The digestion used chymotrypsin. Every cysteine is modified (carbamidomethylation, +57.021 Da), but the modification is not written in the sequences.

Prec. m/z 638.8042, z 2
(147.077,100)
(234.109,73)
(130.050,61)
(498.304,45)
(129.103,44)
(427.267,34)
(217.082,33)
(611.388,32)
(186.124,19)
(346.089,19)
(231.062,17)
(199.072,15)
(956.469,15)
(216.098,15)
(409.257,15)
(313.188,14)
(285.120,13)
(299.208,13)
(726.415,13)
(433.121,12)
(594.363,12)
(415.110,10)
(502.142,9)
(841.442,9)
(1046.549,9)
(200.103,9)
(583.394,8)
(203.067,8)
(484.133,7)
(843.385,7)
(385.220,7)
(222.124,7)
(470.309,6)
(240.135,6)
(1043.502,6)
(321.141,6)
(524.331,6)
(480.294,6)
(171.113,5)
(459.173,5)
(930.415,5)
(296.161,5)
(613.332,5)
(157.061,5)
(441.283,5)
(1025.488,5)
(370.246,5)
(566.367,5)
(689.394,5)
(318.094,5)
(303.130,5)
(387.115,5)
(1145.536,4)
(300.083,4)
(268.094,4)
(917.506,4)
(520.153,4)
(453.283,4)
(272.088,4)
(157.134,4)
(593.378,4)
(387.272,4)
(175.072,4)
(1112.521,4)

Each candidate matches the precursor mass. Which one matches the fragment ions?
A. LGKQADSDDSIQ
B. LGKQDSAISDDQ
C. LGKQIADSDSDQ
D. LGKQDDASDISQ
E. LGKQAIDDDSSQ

E = LGKQAIDDDSSQ. Matching the b and y ions to the spectrum gives 7 for A, 4 for B, 6 for C, 7 for D and 12 for E.

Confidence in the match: secure
Assignments: 130.05 y1-NH3; 147.08 y1; 157.06 int SS-H2O; 171.11 b2; 175.07 int SS; 186.12 int GK; 200.10 int QA; 203.07 int DS; 216.10 y2-H2O; 217.08 y2-NH3; 231.06 int DD; 234.11 y2; 299.21 b3; 300.08 int DDS-H2O; 303.13 y3-H2O; 313.19 int QAI; 318.09 int DDS; 321.14 y3; 346.09 int DDD; 385.22 int GKQA; 409.26 b4-H2O; 427.27 b4; 433.12 int DDDS; 441.28 int KQAI; 459.17 int IDDD; 470.31 a5; 480.29 b5-H2O; 498.30 b5; 583.39 a6; 593.38 b6-H2O; 594.36 b6-NH3; 611.39 b6; 726.42 b7; 841.44 b8; 956.47 b9; 1025.49 b10-H2O; 1043.50 b10; 1112.52 b11-H2O